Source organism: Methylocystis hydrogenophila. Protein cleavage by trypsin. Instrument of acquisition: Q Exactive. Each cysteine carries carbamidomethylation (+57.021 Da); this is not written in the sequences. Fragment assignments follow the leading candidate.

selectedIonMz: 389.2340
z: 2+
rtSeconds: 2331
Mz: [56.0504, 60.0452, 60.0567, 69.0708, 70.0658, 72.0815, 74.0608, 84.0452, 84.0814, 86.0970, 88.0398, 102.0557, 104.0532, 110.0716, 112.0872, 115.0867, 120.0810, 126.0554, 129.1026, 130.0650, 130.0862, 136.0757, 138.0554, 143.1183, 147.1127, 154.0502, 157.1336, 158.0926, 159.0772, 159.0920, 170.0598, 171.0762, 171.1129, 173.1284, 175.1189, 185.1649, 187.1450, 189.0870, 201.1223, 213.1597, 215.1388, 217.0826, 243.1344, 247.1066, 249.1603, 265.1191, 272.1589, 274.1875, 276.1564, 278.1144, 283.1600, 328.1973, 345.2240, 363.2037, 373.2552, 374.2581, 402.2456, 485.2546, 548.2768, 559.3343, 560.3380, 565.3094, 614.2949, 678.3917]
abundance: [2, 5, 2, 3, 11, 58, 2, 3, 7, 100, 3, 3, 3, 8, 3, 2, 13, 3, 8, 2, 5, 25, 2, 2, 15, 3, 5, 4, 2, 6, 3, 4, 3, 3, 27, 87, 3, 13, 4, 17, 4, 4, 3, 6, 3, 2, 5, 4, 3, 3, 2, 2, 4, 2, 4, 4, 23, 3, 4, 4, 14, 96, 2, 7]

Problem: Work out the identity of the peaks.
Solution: y_1+ +R (175.1189), y_3+ +GL (345.2240), y_4+ +G (402.2456), y_5+ +Y (565.3094), y_5++ (283.1600), y_6+ +I (678.3917), b_2+ +VI (213.1597), y_1-NH3+ (158.0926), y_3-NH3+ (328.1973), y_5-NH3+ (548.2768), a_2+ (185.1649), int. GL-CO (143.1183), int. GL (171.1129), int. YGG (278.1144), imm(V) (72.0815), imm(L/I) (86.0970), imm(R-NH3) (112.0872), imm(Y) (136.0757)

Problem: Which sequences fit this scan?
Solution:
  VIYGGLR (confidence 98%)